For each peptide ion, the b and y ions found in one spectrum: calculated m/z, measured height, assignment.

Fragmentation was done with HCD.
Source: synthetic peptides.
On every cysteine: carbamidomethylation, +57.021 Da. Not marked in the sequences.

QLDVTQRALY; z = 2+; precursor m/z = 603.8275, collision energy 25
182.081 41 y1
242.150 24 b2
295.165 12 y2
357.177 14 b3
376.208 3 y6++
425.743 5 y7++
456.245 6 b4
456.749 25 b8++
513.291 22 b9++
522.303 11 y4
557.293 2 b5
650.362 26 y5
751.410 96 y6
841.453 3 b7
850.478 27 y7
912.490 14 b8
965.505 100 y8
1025.574 9 b9
1078.589 9 y9

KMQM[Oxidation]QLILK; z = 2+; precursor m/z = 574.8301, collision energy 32
147.113 100 y1
260.143 6 b2
260.197 58 y2
332.151 15 b5++
373.281 8 y3
388.693 8 b6++
486.365 4 y4
614.424 4 y5
663.295 23 b5
761.459 6 y6
776.379 33 b6
889.463 42 b7
1002.547 12 b8
1020.558 27 y8

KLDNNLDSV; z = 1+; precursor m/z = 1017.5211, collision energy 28
357.213 13 b3
471.256 8 b4
585.299 13 b5
661.315 8 y6
698.383 39 b6
813.410 100 b7
900.442 29 b8

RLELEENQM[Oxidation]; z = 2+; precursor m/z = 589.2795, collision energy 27
166.053 100 y1
270.192 11 b2
294.112 25 y2
321.184 3 b5++
385.706 4 b6++
399.235 37 b3
408.155 16 y3
442.727 7 b7++
506.757 15 b8++
512.319 54 b4
537.197 5 y4
641.362 87 b5
666.240 3 y5
770.404 76 b6
779.324 3 y6
884.447 89 b7
1012.506 91 b8

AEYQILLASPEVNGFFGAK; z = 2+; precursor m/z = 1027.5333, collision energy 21
275.171 1 y3
492.209 5 b4
605.293 9 b5
626.330 1 y6
718.377 14 b6
740.373 3 y7
831.461 19 b7
839.441 2 y8
902.498 22 b8
989.530 33 b9
1065.536 100 y10
1152.568 26 y11
1223.605 19 y12
1336.690 11 y13
1449.774 9 y14
1562.858 1 y15

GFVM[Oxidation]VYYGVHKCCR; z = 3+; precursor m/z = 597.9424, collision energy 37
175.119 20 y1
205.097 55 b2
304.166 26 b3
312.141 2 y4++
335.150 9 y2
380.671 59 y5++
430.205 8 y6++
451.201 9 b4
458.716 41 y7++
495.180 52 y3
540.247 62 y8++
621.779 93 y9++
623.275 79 y4
671.313 51 y10++
713.333 25 b6
744.831 16 y11++
760.334 100 y5
859.403 16 y6
916.424 92 y7
1079.487 66 y8
1242.551 37 y9
1341.619 7 y10

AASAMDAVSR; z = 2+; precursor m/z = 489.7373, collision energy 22
143.081 49 b2
175.119 3 y1
230.114 24 b3
262.151 16 y2
301.151 14 b4
339.666 15 y6++
361.219 15 y3
375.184 5 y7++
418.700 51 y8++
432.191 9 b5
432.257 20 y4
454.219 11 y9++
547.283 71 y5
618.255 3 b7
678.324 96 y6
717.324 2 b8
749.361 40 y7
836.393 100 y8
907.430 4 y9

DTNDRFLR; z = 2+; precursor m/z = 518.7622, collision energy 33
175.119 81 y1
217.082 13 b2
288.203 15 y2
296.190 78 y4++
331.125 3 b3
353.703 7 y5++
410.725 9 y6++
435.271 35 y3
446.152 3 b4
461.249 100 y7++

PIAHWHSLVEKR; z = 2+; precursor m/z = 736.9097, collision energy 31
175.119 71 y1
211.144 17 b2
282.181 11 b3
303.214 59 y2
419.240 25 b4
527.793 9 y8++
596.323 45 y9++
605.319 24 b5
631.841 67 y10++
688.383 24 y11++
731.441 53 y6
742.378 15 b6
868.500 100 y7
1041.563 21 b9
1054.579 95 y8
1170.605 24 b10
1191.638 25 y9
1262.675 19 y10